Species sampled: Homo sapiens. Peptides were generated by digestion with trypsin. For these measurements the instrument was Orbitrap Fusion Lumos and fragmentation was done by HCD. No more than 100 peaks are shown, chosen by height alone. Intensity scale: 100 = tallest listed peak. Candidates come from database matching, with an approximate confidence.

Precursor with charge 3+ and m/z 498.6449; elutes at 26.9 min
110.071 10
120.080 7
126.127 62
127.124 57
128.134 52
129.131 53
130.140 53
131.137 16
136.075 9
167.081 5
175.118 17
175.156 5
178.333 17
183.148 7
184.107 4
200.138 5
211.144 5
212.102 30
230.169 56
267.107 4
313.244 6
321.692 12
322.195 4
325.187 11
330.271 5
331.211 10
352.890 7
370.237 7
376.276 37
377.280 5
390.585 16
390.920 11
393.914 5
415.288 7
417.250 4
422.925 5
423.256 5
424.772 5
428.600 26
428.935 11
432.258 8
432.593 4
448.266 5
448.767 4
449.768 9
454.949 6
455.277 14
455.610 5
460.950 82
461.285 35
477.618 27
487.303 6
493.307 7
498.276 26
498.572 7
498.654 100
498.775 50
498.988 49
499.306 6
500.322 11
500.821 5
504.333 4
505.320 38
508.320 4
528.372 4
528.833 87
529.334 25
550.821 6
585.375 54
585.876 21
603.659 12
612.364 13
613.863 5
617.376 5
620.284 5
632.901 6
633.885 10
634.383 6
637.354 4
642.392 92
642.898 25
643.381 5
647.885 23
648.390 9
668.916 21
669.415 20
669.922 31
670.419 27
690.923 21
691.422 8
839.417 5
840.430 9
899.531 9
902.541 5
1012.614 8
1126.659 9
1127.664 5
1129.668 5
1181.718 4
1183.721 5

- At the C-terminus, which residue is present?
  K, that is, lysine.

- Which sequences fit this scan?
  LPNLGK(+229.16)HEK(+229.16) (confident, 99%)

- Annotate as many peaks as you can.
  y1 376.28
y2 505.32
y3(2+) 321.69
y4(2+) 500.32
y5(2+) 528.83
y6(2+) 585.38
y6(3+) 390.59
y7(2+) 642.39
y7(3+) 428.60
y8(2+) 690.92
y8(3+) 460.95
b2 211.14
b3 325.19
y2-H2O 487.30
y7-NH3(2+) 633.89
b8-H2O(2+) 550.82
a2 183.15
internal LGK(+229.16) 528.37
H immonium 110.07
tag ion 230.17
reporter 126.13
reporter 127.12
reporter 128.13
reporter 129.13
reporter 130.14
reporter 131.14
y3(2+) 13C 322.20
y1 13C 377.28
y6(3+) 13C 390.92
y7(3+) 13C 428.94
y8(3+) 13C 461.29
y4(2+) 13C 500.82
y5(2+) 13C 529.33
y6(2+) 13C 585.88
y7-NH3(2+) 13C 634.38
y7(2+) 13C 642.90
y8(2+) 13C 691.42